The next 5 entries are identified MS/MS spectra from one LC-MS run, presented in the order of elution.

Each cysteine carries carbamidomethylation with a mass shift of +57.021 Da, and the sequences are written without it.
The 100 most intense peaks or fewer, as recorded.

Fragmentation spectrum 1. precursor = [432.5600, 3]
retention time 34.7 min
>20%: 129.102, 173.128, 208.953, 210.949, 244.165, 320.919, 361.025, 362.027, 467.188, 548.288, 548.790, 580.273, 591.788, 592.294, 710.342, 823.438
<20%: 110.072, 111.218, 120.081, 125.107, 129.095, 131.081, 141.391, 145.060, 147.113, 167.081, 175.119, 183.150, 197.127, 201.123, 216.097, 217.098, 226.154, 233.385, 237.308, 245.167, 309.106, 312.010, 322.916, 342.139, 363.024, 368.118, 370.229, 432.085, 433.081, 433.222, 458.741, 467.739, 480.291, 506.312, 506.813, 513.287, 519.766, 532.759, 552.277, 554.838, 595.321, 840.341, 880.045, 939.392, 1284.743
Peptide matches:
- LSGSQIDDHVPK, probable
PTMs: none
Calculated monoisotopic mass: 1294.6517 Da
Explained intensity: 42%
Protein match: Dihydropyrimidinase-related protein 5 (DPYSL5, Q9BPU6)
Peak identities: imm(H) 110.072, y(1)-18 129.102, y(1) 147.113, a(2) 173.128, b(2) 201.123, y(2)-18 226.154, y(2) 244.165, y(2) 13C 245.167, int(DDH) 368.118, int(DDHV) 467.188, y(8)-17(2+) 467.739, y(4) 480.291, y(9)(2+) 519.766, y(11)(2+) 591.788, y(11)(2+) 13C 592.294, y(5) 595.321, y(6) 710.342, y(7) 823.438

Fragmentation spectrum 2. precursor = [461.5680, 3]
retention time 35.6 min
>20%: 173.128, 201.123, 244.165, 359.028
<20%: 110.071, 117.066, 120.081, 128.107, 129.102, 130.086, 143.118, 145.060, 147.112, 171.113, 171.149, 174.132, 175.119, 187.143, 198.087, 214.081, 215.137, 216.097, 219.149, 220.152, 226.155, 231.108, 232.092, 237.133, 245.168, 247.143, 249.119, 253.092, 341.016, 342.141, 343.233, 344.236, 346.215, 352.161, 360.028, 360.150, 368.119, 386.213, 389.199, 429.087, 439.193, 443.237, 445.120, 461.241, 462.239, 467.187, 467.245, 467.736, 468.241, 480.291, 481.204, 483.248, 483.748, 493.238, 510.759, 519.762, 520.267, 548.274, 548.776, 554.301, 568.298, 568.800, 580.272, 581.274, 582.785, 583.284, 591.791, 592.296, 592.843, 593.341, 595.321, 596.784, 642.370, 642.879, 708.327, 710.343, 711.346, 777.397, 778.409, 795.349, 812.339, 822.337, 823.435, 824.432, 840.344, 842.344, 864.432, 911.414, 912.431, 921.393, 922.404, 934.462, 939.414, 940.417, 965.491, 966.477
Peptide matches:
- SLSGSQIDDHVPK, confident
PTMs: none
Calculated monoisotopic mass: 1381.6838 Da
Explained intensity: 60%
Protein match: Dihydropyrimidinase-related protein 5 (DPYSL5, Q9BPU6)
Peak identities: imm(H) 110.071, int(SG-28) 117.066, y(1)-18 129.102, y(1)-17 130.086, int(SG) 145.060, y(1) 147.112, a(2) 173.128, a(2) 13C 174.132, int(SQ-18) 198.087, b(2) 201.123, int(SGS-18) 214.081, int(SQ) 216.097, y(2)-18 226.155, int(SGS) 232.092, int(HV) 237.133, y(2) 244.165, y(2) 13C 245.168, int(DH) 253.092, y(3) 343.233, y(3) 13C 344.236, int(DHV) 352.161, int(SGSQ) 360.150, int(DDH) 368.119, int(DDHV) 467.187, y(8)-18(2+) 467.245, y(8)-17(2+) 467.736, y(8)-17(2+) 13C 468.241, y(4) 480.291, int(IDDH) 481.204, y(9)-18(2+) 510.759, y(9)(2+) 519.762, y(9)(2+) 13C 520.267, y(10)(2+) 548.274, y(10)(2+) 13C 548.776, y(11)-18(2+) 582.785, y(11)-18(2+) 13C 583.284, y(11)(2+) 591.791, y(11)(2+) 13C 592.296, y(5) 595.321, y(6) 710.343, y(6) 13C 711.346, y(7) 823.435, y(7) 13C 824.432, y(8)-17 934.462

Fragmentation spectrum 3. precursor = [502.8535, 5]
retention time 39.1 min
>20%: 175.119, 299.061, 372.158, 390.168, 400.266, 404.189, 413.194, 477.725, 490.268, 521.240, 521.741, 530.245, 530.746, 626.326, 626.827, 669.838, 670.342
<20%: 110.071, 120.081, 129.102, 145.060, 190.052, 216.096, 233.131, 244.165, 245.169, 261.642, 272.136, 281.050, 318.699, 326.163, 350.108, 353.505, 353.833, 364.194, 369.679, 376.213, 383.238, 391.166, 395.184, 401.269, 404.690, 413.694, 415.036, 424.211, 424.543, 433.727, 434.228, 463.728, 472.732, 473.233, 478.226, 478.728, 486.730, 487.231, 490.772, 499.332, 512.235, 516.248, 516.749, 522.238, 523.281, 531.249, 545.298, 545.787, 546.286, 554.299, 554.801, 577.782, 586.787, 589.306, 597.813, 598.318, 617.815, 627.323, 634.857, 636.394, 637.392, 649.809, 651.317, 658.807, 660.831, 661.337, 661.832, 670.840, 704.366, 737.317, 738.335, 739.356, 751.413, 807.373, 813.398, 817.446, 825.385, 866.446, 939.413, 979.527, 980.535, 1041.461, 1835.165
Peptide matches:
- RDLHESSFSLSGSQIDDHVPKR, confident
PTMs: none
Calculated monoisotopic mass: 2509.2310 Da
Explained intensity: 77%
Protein match: Dihydropyrimidinase-related protein 5 (DPYSL5, Q9BPU6)
Peak identities: imm(H) 110.071, imm(F) 120.081, int(SG) 145.060, y(1) 175.119, int(SQ) 216.096, b(4)(2+) 261.642, b(2) 272.136, y(5)(2+) 318.699, b(5)(2+) 326.163, b(9)(3+) 353.833, b(6)(2+) 369.679, y(6)(2+) 376.213, y(3)-17 383.238, y(3) 400.266, y(3) 13C 401.269, b(7)-18(2+) 404.189, b(7)-18(2+) 13C 404.690, b(7)(2+) 413.194, b(7)(2+) 13C 413.694, y(7)(2+) 433.727, y(7)(2+) 13C 434.228, b(8)-18(2+) 477.725, b(8)-18(2+) 13C 478.226, b(8)-18(2+) 13C2 478.728, b(8)(2+) 486.730, b(8)(2+) 13C 487.231, y(8)(2+) 490.268, y(8)(2+) 13C 490.772, y(4) 499.332, b(9)-18(2+) 521.240, b(9)-18(2+) 13C 521.741, b(9)-18(2+) 13C2 522.238, b(9)(2+) 530.245, b(9)(2+) 13C 530.746, b(9)(2+) 13C2 531.249, y(9)-18(2+) 545.298, y(9)-17(2+) 545.787, y(9)-17(2+) 13C 546.286, y(9)(2+) 554.299, y(9)(2+) 13C 554.801, b(10)-18(2+) 577.782, b(10)(2+) 586.787, y(10)-17(2+) 589.306, y(10)(2+) 597.813, y(10)(2+) 13C 598.318, y(11)-17(2+) 617.815, y(11)(2+) 626.326, y(11)(2+) 13C 626.827, y(11)(2+) 13C2 627.323, y(5) 636.394, y(5) 13C 637.392, b(12)-18(2+) 649.809, b(5) 651.317, b(12)(2+) 658.807, y(12)-18(2+) 660.831, y(12)-17(2+) 661.337, y(12)(2+) 669.838, y(12)(2+) 13C 670.342, y(12)(2+) 13C2 670.840, y(6) 751.413, b(7)-18 807.373, b(7) 825.385, y(7) 866.446, y(8) 979.527, y(8) 13C 980.535, b(9)-18 1041.461

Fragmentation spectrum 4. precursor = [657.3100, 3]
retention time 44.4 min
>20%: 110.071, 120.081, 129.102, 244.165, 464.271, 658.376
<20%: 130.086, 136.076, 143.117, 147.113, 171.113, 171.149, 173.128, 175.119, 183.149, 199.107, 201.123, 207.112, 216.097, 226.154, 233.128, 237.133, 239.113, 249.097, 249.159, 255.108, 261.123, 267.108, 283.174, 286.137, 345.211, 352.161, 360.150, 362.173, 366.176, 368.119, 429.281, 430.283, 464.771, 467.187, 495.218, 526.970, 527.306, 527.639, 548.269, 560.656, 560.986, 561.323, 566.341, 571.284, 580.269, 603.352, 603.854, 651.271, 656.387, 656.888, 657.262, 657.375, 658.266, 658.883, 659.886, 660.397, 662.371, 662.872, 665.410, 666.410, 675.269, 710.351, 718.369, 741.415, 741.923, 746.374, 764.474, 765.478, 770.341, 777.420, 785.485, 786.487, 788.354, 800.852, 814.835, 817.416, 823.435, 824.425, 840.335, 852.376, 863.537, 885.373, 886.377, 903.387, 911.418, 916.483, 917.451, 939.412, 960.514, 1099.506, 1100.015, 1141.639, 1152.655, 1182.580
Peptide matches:
- HESSFSLSGSQIDDHVPK, confident
PTMs: none
Calculated monoisotopic mass: 1968.9177 Da
Explained intensity: 27%
Protein match: Dihydropyrimidinase-related protein 5 (DPYSL5, Q9BPU6)
Peak identities: imm(H) 110.071, imm(F) 120.081, y(1)-18 129.102, y(1)-17 130.086, y(1) 147.113, y(2)-18 226.154, a(2) 239.113, y(2) 244.165, b(2)-18 249.097, b(2) 267.108, int(DHV) 352.161, int(SGSQ) 360.150, int(DDH) 368.119, int(DDHV) 467.187, y(10)(2+) 548.269, b(6) 675.269, y(6) 710.351, b(7)-18 770.341, b(7) 788.354, y(7) 823.435, y(11) 1182.580

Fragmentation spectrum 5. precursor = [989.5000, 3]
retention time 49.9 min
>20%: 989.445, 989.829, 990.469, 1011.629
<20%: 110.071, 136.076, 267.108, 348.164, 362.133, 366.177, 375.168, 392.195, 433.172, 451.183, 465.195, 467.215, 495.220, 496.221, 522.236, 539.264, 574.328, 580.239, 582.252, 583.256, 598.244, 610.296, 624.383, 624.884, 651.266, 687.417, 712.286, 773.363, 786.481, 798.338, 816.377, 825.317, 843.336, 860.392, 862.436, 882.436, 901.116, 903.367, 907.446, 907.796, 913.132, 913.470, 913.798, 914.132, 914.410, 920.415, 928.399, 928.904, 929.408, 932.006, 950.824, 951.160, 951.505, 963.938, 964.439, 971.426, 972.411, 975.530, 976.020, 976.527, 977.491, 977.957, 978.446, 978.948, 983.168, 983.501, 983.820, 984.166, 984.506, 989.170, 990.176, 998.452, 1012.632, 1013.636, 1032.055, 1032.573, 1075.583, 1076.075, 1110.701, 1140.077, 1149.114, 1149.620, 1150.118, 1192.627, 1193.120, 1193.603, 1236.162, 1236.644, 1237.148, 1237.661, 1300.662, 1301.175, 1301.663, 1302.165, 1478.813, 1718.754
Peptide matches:
- DLHESSFSLSGSQIDDHVPKRASARIL with an M+1 precursor, probable
PTMs: none
Calculated monoisotopic mass: 2964.5053 Da
Explained intensity: 41%
Protein match: Dihydropyrimidinase-related protein 5 (DPYSL5, Q9BPU6)
Peak identities: imm(H) 110.071, int(HE) 267.108, b(3)-18 348.164, b(3) 366.177, b(4) 495.220, b(4) 13C 496.221, b(5) 582.252, b(5) 13C 583.256, y(11)(2+) 624.383, y(11)(2+) 13C 624.884, b(6)-18 651.266, y(7) 786.481, b(7)-18 798.338, b(8) 903.367, y(25)(3+) 913.132, y(25)(3+) 13C 913.470, y(25)(3+) 13C2 913.798, y(25)(3+) 13C3 914.132, b(17)(2+) 928.399, b(17)(2+) 13C 928.904, b(17)(2+) 13C2 929.408, y(17)(2+) 932.006, y(26)(3+) 950.824, y(26)(3+) 13C 951.160, y(18)(2+) 975.530, b(18)(2+) 977.957, precursor-18(3+) 983.168, precursor-17(3+) 983.501, precursor(3+) 989.170, b(9)-18 998.452, y(9) 1011.629, y(9) 13C 1012.632, y(9) 13C2 1013.636, y(19)(2+) 1032.055, y(20)(2+) 1075.583, y(10) 1110.701, y(21)(2+) 1149.114, y(21)(2+) 13C 1149.620, y(21)(2+) 13C2 1150.118, y(22)(2+) 1192.627, y(22)(2+) 13C 1193.120, y(23)(2+) 1236.162, y(24)(2+) 1300.662, b(16) 1718.754

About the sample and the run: The sample was sourced from Homo sapiens. These are HCD spectra.